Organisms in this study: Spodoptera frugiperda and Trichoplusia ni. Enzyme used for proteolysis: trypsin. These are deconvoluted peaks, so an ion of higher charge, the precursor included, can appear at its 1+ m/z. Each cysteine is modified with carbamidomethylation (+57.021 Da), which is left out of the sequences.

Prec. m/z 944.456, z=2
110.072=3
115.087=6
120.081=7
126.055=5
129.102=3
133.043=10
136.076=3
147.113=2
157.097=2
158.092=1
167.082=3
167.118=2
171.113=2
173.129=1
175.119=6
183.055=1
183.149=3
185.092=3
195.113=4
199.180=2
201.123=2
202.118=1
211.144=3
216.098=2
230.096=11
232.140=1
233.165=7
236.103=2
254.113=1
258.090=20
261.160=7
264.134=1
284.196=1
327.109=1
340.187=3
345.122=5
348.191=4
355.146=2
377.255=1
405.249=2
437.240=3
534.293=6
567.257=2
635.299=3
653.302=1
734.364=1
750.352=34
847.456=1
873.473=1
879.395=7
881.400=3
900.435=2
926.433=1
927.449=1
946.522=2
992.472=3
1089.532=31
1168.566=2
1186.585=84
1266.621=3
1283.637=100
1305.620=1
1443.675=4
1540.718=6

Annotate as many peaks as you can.
y1 +R 175.119; y2 +G 232.140; y6 653.302; y7 +P 750.352; y8 +E 879.395; y9 +I 992.472; y10 +P 1089.532; y11 +P 1186.585; y12 +P 1283.637; y13 +C 1443.675; y14 +P 1540.718; b2 +FL 261.160; b3 +S 348.191; y1-NH3 158.092; y11-H2O 1168.566; y12-NH3 1266.621; a2 233.165; int. SP-CO 157.097; int. SP-H2O 167.082; int. PP-CO 167.118; int. LS-CO 173.129; int. PI-CO 183.149; int. SP 185.092; int. PP 195.113; int. LS 201.123; int. PI 211.144; int. PC-CO 230.096; int. PC 258.090; int. SPC-H2O 327.109; int. PIE 340.187; int. SPC 345.122; int. PCP 355.146; int. PPPI 405.249; int. PPIE 437.240; int. PPPIE 534.293; imm F 120.081; imm C(cam) 133.043; imm Y 136.076

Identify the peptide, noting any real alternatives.
FLSPCPPPIEPGSNYGR (confident, 99%)

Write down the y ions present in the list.
y1, y2, y6, y7, y8, y9, y10, y11, y12, y13 and y14.

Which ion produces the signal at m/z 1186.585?
m/z 1186.585 represents y11, namely the last 11 residues (PPIEPGSNYGR), charge 1+.

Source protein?
Eukaryotic translation initiation factor 3 subunit L (LOC118272766, A0A2H1X138, Spodoptera frugiperda), residues 392 to 408; number of other genes with the same peptide: 1.

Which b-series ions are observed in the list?
b2 and b3.